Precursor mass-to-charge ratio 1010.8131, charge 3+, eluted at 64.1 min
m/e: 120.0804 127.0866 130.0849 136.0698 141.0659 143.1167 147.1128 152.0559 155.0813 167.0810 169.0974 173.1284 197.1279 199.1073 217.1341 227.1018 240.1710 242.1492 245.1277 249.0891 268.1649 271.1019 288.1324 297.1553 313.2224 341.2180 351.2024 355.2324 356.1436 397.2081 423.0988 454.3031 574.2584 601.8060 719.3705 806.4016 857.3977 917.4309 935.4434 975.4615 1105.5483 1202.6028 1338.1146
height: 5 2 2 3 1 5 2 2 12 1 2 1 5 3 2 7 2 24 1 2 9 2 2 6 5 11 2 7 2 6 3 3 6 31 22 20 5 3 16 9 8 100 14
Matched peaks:
  147.1128 y1
  719.3705 y6
  806.4016 y7
  935.4434 y8
  1105.5483 y10
  1202.6028 y11
  601.8060 y11++
  242.1492 b3
  341.2180 b4
  454.3031 b5
  975.4615 b9
  130.0849 y1-NH3
  917.4309 y8-H2O
  313.2224 a4
  127.0866 int(PG-CO)
  155.0813 int(PG)
  217.1341 int(PF-CO)
  245.1277 int(PF)
  249.0891 int(TM[+15.9949])
  268.1649 int(IPG)
  397.2081 int(PGIE)
  423.0988 int(C[+57.0215]M[+15.9949]D)
  120.0804 immonium F
Leading candidate: AAVVLC[+57.0215]M[+15.9949]DVGFTM[+15.9949]SNSIPGIESPFEQAK, highly likely
Mods: carbamidomethylation on C6, oxidation on M7 and oxidation on M13
Monoisotopic mass: 3029.4184 Da
Mass error: -0.3 ppm
Share of listed intensity explained: 79%
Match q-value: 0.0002
Source protein: X-ray repair cross-complementing protein 5 (XRCC5, P13010)
Species: Homo sapiens
Stretches of unproven order: A1-V3, C6-V9, G10-I17, G19-I20, P23-A27

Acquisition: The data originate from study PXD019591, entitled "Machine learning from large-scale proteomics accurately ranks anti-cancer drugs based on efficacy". organism=Homo sapiens. Experimental condition: material: cancer cell line. Peptides were generated by digestion with trypsin. Which instrument? Q Exactive Plus.